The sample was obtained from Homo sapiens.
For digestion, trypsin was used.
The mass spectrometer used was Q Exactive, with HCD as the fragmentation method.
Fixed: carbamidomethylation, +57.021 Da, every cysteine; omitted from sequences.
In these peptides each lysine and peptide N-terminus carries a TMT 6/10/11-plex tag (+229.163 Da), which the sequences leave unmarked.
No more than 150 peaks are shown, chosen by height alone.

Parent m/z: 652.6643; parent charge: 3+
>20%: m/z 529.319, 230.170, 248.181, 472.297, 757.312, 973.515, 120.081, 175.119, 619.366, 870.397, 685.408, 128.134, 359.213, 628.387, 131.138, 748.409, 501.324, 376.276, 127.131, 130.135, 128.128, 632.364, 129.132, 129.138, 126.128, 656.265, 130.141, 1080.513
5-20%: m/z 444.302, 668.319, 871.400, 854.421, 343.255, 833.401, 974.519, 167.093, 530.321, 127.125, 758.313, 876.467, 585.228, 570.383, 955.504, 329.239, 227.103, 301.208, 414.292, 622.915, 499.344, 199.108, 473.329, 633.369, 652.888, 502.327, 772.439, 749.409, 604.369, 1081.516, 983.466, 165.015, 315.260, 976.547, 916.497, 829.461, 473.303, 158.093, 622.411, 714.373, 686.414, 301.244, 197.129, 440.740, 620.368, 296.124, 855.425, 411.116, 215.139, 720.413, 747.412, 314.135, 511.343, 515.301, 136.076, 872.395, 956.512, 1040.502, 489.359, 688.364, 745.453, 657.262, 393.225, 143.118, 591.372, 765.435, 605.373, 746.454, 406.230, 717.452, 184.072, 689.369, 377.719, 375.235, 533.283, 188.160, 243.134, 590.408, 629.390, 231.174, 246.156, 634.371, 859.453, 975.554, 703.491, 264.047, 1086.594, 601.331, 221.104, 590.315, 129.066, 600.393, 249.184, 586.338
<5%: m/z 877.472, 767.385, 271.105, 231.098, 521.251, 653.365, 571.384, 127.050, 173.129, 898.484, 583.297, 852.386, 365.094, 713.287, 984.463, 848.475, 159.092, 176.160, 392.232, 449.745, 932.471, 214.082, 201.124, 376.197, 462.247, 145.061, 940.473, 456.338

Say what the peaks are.
175.119,y1+
521.251,y4+
668.319,y5+
767.385,y6+
854.421,y7+
983.466,y8+
1080.513,y9+
359.213,b1+
472.297,b2+
619.366,b3+
748.409,b4+
876.467,b5+
973.515,b6+
158.093,y1-NH3+
955.504,b6-H2O+
444.302,a2+
591.372,a3+
720.413,a4+
848.475,a5+
296.124,int(PES-H2O)
314.135,int(PES)
120.081,F immonium
230.170,intact tag
126.128,tag reporter
127.125,tag reporter
127.131,tag reporter
128.128,tag reporter
128.134,tag reporter
129.132,tag reporter
129.138,tag reporter
130.135,tag reporter
130.141,tag reporter
131.138,tag reporter
231.174,intact tag isotope
473.303,b2+ isotope
620.368,b3+ isotope
749.409,b4+ isotope
855.425,y7+ isotope
877.472,b5+ isotope
956.512,b6-H2O+ isotope
974.519,b6+ isotope
984.463,y8+ isotope
1081.516,y9+ isotope

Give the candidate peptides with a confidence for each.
{"EIFEQPESVFNTMR": "99%"}

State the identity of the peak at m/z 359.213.
The peak at m/z 359.213 comes from b1+, that is, the first residue (E), charge 1+.

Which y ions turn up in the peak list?
y1, y4, y5, y6, y7, y8 and y9.

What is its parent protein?
Glutamine--fructose-6-phosphate aminotransferase [isomerizing] 2 (GFPT2, O94808), residues 329 to 342.